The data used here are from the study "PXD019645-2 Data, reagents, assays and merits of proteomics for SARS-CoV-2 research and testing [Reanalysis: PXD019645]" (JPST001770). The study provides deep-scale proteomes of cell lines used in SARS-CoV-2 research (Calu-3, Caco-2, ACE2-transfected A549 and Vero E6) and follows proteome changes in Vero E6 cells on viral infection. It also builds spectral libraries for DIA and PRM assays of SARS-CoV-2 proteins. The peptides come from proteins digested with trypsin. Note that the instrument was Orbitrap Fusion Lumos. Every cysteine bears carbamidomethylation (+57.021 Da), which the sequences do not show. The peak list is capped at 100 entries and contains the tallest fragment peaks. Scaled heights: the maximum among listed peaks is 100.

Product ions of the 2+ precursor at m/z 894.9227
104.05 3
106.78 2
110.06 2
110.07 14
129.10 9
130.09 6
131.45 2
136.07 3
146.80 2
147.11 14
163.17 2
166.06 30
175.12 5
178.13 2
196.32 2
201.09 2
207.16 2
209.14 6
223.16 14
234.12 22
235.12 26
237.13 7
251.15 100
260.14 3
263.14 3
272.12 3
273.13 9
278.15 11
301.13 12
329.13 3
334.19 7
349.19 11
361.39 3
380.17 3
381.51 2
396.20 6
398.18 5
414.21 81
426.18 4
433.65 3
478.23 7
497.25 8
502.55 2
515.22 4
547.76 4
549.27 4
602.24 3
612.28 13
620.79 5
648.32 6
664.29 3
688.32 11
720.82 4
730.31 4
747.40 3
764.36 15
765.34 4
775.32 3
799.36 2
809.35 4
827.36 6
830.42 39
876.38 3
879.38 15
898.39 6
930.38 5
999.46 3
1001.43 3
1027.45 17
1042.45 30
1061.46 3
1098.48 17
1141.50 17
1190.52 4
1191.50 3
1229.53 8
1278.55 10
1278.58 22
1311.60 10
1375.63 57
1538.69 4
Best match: IHYPHVYDSQAEAMK (prob. 99%)
Modifications: none; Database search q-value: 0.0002; Neutral mass: 1787.831 Da; Order not shown by the fragments: I1-H2, S9-Q10
Labelled peaks:
104.05  Imm-M
110.07  Imm-H
129.10  y1-H2O
130.09  y1-NH3
136.07  Imm-Y
147.11  y1
201.09  int AE
209.14  int HV-CO
223.16  a2
235.12  int PH
237.13  int HV
251.15  b2
260.14  y2-H2O
263.14  int VY
272.12  int AEA
273.13  int HY-CO
278.15  y2
301.13  int HY
334.19  int PHV
349.19  y3
396.20  b3-H2O
398.18  int HYP
414.21  b3
478.23  y4
497.25  int YPHV
515.22  int HVYD
547.76  b9-H2O^2
549.27  y5
612.28  b10-NH3^2
620.79  b10^2
648.32  b5
688.32  y12^2
720.82  b12^2
747.40  b6
764.36  y7
879.38  y8
1042.45  y9
1141.50  y10
1278.58  y11
1311.60  b11
1375.63  y12
1538.69  y13